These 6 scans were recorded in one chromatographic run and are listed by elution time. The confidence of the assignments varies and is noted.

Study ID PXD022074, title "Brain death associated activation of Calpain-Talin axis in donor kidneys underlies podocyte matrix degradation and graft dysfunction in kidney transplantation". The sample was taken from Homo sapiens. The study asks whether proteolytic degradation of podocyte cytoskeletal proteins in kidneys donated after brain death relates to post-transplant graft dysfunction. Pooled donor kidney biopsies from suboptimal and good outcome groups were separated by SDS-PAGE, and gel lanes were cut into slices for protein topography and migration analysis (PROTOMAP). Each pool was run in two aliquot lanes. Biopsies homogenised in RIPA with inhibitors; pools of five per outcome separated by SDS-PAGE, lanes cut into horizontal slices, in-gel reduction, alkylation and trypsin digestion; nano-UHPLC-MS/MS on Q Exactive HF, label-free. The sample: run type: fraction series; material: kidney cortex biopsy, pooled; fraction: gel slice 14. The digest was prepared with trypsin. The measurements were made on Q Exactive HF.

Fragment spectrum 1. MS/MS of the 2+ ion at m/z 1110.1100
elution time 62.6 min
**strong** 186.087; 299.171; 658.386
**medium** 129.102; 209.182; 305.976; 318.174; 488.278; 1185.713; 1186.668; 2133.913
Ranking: {"NAIIDDYKVTSQVLGLGINGK picked at isotope +1": "90%"}
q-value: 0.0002
Fragment ions: 318.17 -> y3, 488.28 -> y5, 658.39 -> y7, 1186.67 -> y12, 186.09 -> b2, 299.17 -> b3, 129.10 -> y1-H2O

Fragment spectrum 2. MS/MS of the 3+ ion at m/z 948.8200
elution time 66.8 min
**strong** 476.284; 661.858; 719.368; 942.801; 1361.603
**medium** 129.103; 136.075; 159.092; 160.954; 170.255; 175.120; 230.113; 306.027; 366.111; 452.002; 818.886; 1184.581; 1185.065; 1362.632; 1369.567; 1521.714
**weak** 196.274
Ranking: {"RDYLLLVMEGTDDGRLLEYDTVTR picked at isotope +1": "60%"}
Fragment ions: 175.12 -> y1, 476.28 -> y4, 661.86 -> y11^2+, 719.37 -> y12^2+, 1521.71 -> b13, 1184.58 -> b20^2+, 818.89 -> y14-NH3^2+, 942.80 -> parent-NH3^3+, 136.08 -> imm. Y

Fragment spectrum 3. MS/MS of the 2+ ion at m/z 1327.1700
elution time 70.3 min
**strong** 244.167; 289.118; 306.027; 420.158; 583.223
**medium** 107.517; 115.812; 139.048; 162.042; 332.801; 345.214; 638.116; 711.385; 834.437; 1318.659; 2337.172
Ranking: {"[Delta:H(2)C(2)]-DFMYVSQDPKDQLLLGPTYATPK": "40%"}
Fragment ions: 244.17 -> y2, 345.21 -> y3, 834.44 -> y8, 289.12 -> b2, 420.16 -> b3, 583.22 -> b4, 1318.66 -> parent-NH3^2+

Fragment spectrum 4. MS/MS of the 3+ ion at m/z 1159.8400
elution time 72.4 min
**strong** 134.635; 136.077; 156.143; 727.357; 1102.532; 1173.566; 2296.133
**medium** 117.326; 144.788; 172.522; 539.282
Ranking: {"NC[Carbamidomethyl]C[Carbamidomethyl]ILDERFGSYC[Carbamidomethyl]PTTC[Carbamidomethyl]GIADFLSTYQTK": "60%"}
Fragment ions: 539.28 -> y4, 727.36 -> y6, 1102.53 -> y9, 1173.57 -> y10, 136.08 -> imm. Y

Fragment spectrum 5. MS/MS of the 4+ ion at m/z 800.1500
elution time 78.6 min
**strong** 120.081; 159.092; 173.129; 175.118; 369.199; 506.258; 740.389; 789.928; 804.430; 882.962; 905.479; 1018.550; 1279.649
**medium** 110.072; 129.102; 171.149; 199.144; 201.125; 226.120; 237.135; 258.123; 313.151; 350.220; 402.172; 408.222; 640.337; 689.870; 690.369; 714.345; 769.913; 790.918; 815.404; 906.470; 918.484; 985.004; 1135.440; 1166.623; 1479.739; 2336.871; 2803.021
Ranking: {"GSVSIMDGSDEGILAWVTVNFLTGQLHGHR picked at isotope +1": "90%"}
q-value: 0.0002
Fragment ions: 175.12 -> y1, 369.20 -> y3, 506.26 -> y4, 804.43 -> y7, 905.48 -> y8, 1018.55 -> y9, 1279.65 -> y11, 640.34 -> y11^2+, 689.87 -> y12^2+, 740.39 -> y13^2+, 789.93 -> y14^2+, 882.96 -> y15^2+, 918.48 -> y16^2+, 1135.44 -> b12, 226.12 -> b3-H2O, 313.15 -> b4-H2O, 173.13 -> int(SI-CO), 201.13 -> int(SI), 258.12 -> int(AW), 110.07 -> imm. H, 120.08 -> imm. F, 159.09 -> imm. W, 690.37 -> y12^2+ M+1

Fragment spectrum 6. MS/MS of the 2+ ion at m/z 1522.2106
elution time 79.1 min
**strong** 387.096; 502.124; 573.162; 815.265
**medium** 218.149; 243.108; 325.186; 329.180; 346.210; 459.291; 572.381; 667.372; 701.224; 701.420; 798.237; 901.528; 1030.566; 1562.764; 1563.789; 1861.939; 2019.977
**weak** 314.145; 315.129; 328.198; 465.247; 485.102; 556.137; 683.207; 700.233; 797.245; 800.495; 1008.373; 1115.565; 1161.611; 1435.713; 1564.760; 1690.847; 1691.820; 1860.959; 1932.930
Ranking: {"C[Carbamidomethyl]DQ[Ammonia-loss]DAQNPLSAGLQGAC[Carbamidomethyl]LMETVELLQAK": "75%"}
Fragment ions: 218.15 -> y2, 346.21 -> y3, 459.29 -> y4, 572.38 -> y5, 701.42 -> y6, 800.50 -> y7, 901.53 -> y8, 1030.57 -> y9, 1161.61 -> y10, 1562.76 -> y14, 1690.85 -> y15, 1860.96 -> y17, 387.10 -> b3, 502.12 -> b4, 573.16 -> b5, 701.22 -> b6, 815.27 -> b7, 328.20 -> y3-H2O, 329.18 -> y3-NH3, 485.10 -> b4-NH3, 556.14 -> b5-NH3, 683.21 -> b6-H2O, 797.25 -> b7-H2O, 798.24 -> b7-NH3, 1008.37 -> b9-NH3, 243.11 -> int(QN), 314.15 -> int(AQN), 315.13 -> int(DAQ), 325.19 -> int(NPL)